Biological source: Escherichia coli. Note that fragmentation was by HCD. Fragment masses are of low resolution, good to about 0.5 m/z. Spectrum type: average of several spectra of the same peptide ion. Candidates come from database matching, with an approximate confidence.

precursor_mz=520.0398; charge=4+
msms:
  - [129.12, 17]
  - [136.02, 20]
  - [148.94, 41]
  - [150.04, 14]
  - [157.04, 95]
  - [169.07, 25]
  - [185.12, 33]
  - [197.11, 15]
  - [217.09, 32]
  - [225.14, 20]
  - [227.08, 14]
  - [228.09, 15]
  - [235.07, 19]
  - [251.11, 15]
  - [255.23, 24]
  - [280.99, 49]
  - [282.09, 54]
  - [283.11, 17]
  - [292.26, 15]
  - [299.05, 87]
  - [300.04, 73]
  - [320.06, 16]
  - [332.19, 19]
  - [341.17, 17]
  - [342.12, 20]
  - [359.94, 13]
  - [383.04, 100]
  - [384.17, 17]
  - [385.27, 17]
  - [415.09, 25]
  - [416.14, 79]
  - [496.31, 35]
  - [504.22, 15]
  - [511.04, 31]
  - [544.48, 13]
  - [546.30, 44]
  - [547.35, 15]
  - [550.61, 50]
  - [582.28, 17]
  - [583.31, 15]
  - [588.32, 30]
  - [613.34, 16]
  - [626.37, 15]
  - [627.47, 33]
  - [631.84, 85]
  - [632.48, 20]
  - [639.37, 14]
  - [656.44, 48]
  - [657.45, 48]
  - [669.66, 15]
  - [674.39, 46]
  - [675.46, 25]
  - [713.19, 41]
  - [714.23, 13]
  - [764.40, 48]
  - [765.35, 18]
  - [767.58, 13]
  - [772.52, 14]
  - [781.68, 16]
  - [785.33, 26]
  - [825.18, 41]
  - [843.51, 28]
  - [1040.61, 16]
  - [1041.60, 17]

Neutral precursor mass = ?
2076.130 Da, which is the difference m/z − 1.00728 multiplied by 4.

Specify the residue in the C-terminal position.
Arginine (R).

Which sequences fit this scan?
ALMLSHLSAIYIHNQLPR
How sure: 0.99

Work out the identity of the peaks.
y(5)	627.47
y(6)	764.40
y(8)	1040.61
y(10)++	613.34
y(11)++	656.44
y(12)++	713.19
y(13)++	781.68
y(14)++	825.18
y(14)+++	550.61
y(15)+++	588.32
y(16)+++	631.84
y(17)+++	669.66
b(2)	185.12
y(2)-NH3	255.23
a(2) or y(1)-H2O	157.04
imm(Y)	136.02
y(6) isotope	765.35